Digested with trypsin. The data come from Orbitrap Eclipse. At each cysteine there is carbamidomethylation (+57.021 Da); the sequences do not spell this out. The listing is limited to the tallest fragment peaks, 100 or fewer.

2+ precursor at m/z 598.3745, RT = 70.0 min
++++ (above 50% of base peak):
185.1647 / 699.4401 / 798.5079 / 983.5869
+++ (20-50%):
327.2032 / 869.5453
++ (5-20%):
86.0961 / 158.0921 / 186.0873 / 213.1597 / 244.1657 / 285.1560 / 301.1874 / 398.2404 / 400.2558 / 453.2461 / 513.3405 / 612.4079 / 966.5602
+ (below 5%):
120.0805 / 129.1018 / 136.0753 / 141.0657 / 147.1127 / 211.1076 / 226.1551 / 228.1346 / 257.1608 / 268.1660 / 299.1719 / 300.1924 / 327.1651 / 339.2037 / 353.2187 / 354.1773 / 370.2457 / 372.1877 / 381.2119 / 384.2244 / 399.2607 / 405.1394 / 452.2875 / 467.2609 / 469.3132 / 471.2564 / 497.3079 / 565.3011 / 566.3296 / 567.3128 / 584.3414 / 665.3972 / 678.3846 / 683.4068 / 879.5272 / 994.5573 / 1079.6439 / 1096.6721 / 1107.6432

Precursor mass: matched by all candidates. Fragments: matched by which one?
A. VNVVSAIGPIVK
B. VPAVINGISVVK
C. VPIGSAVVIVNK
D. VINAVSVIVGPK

Candidate D: VINAVSVIVGPK. Totals of matched b and y ions: 4 for A, 3 for B, 2 for C and 17 for D.

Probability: 0.99
Peak identities:
ion	m/z
imm L/I	86.0961
y1-H2O	129.1018
y1	147.1127
internal-NA-CO	158.0921
a2	185.1647
internal-NA	186.0873
b2	213.1597
y2-H2O	226.1551
internal-IN	228.1346
y2	244.1657
internal-NAV	285.1560
internal-INA	299.1719
internal-SVI	300.1924
y3	301.1874
b3	327.2032
a4	370.2457
internal-NAVS	372.1877
b4-NH3	381.2119
b4	398.2404
internal-VSVI	399.2607
y4	400.2558
a5	469.3132
b5	497.3079
y5	513.3405
b6-H2O	566.3296
b6-NH3	567.3128
b6	584.3414
y6	612.4079
b7-H2O	665.3972
b7	683.4068
y7	699.4401
y8	798.5079
y9	869.5453
y10-NH3	966.5602
y10	983.5869
y11-NH3	1079.6439
y11	1096.6721